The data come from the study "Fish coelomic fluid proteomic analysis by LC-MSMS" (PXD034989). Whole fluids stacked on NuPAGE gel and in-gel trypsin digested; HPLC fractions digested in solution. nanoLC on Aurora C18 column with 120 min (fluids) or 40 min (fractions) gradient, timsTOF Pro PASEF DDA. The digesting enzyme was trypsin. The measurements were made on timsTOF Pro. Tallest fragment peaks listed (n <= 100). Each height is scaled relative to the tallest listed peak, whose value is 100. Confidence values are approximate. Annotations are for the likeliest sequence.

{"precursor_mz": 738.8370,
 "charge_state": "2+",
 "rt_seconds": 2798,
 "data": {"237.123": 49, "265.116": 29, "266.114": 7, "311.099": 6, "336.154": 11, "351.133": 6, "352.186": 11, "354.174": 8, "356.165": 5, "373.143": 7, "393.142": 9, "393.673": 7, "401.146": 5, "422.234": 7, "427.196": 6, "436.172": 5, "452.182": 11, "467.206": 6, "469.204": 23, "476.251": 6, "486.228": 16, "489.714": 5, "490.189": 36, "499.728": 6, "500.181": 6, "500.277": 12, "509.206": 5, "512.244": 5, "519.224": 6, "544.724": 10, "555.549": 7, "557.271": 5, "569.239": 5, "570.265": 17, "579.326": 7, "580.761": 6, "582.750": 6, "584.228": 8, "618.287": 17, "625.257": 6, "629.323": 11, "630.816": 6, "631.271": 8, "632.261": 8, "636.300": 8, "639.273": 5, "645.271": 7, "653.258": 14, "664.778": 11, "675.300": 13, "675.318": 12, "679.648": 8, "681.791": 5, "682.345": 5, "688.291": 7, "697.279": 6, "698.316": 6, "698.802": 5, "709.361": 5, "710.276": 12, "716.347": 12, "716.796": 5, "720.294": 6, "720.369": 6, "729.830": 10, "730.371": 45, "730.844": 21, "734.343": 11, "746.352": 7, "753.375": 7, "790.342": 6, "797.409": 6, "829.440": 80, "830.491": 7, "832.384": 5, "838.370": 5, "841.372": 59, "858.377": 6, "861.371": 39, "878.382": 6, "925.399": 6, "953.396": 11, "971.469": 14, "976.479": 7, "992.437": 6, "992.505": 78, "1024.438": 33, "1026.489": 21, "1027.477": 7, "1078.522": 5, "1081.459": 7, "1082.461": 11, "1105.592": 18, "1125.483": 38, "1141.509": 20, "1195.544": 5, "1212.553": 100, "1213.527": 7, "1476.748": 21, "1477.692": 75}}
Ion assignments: y(3)+ = 352.186 | y(4)+ = 467.206 | y(7)+ = 841.372 | y(9)+ = 1026.489 | y(10)+ = 1141.509 | y(11)+ = 1212.553 | b(2)+ = 265.116 | b(3)+ = 336.154 | b(6)+ = 636.300 | b(10)+ = 1125.483 | b(5)-H2O+ = 490.189 | b(6)-H2O+ = 618.287 | b(9)-H2O+ = 992.437 | b(12)-NH3++ = 664.778 | a(2)+ = 237.123 | precursor-H2O++ = 729.830 | internal NYD = 393.142 | internal PNYDY = 653.258 | internal PNYDYG = 710.276
Leading candidate: TYADGKPNYDYGL
Estimated probability: 0.99
Runners-up: none close
PTMs: none; Error: +1.7 ppm; Intensity explained: 33%; Bonds covered: 6 of 12; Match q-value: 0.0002; Observed mass: 1475.659 Da; Order taken from the database: T1-Y2, G5-K6, P7-Y9, Y11-L13
Further peaks fit a co-eluting peptide: NSGNLYVTEPLDR, charge 2, m/z 739.37; its peaks: b(4)+ = 373.143 | b(5)+ = 486.228 | y(5)+ = 629.323 | y(6)+ = 730.371 | y(7)+ = 829.440 | y(8)+ = 992.505 | y(9)+ = 1105.592